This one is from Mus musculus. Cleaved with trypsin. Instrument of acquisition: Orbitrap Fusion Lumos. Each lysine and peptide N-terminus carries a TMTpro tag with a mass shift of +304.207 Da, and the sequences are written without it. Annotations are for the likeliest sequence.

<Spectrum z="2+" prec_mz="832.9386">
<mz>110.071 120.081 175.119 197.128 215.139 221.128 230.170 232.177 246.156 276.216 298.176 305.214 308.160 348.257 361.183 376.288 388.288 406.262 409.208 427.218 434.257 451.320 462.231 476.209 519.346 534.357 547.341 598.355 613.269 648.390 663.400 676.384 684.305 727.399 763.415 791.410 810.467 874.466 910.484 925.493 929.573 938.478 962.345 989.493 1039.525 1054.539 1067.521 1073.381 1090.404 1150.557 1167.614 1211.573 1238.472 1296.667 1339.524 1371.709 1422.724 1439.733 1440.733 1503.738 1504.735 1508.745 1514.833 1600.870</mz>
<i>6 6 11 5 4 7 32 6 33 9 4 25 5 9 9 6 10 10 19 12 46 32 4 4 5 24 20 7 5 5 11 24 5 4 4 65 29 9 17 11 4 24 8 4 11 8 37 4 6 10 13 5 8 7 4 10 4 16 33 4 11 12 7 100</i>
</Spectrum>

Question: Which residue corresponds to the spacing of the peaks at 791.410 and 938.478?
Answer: The gap is 147.068, which matches phenylalanine (F), residue mass 147.068.

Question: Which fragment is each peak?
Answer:
- y1, 451.320
- y2, 598.355
- y3, 727.399
- y4, 874.466
- y5, 989.493
- b1, 434.257
- b2, 547.341
- b3, 676.384
- b4, 791.410
- b5, 938.478
- b6, 1067.521
- y2-CH4SO, 534.357
- y3-CH4SO, 663.400
- y4-CH4SO, 810.467
- y5-CH4SO, 925.493
- y6-CH4SO, 1054.539
- y7-CH4SO, 1167.614
- b7-CH4SO, 1150.557
- a1, 406.262
- a2, 519.346
- a3, 648.390
- a4, 763.415
- a5, 910.484
- a6, 1039.525
- immonium F, 120.081
- whole tag, 305.214

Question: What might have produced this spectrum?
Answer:
1. ELEDFEM(ox)K [99%]

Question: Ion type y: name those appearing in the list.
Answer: y1, y2, y3, y4 and y5.

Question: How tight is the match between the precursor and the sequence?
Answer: m/z calculated: 832.9385. Resulting error: +0.1 ppm.